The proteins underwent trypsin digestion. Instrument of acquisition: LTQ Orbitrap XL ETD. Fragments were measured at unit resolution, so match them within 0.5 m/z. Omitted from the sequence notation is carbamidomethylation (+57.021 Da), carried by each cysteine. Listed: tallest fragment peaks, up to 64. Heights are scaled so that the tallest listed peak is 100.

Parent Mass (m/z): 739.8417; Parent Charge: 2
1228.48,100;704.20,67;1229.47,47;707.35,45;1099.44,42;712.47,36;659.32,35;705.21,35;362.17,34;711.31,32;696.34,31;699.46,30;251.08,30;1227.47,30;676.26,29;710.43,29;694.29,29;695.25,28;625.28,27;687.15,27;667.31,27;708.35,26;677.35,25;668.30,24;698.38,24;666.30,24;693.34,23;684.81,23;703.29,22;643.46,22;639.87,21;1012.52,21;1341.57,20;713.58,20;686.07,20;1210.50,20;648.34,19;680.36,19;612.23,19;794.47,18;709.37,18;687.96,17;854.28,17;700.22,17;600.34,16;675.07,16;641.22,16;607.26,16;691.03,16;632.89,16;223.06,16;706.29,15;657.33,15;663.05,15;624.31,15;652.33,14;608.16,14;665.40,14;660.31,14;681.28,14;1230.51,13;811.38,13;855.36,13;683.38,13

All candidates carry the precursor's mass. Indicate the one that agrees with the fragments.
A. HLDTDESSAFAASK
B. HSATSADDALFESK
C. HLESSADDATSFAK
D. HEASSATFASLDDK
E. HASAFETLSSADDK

Choice C (HLESSADDATSFAK).

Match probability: 99%
Labelled peaks: 624.31 y6 | 854.28 y8 | 1012.52 y10 | 1099.44 y11 | 1228.48 y12 | 1341.57 y13 | 251.08 b2 | 625.28 b6 | 1210.50 y12-18 | 362.17 b3-18 | 223.06 a2 | 607.26 b6-18 or y6-17 | 1229.47 y12 13C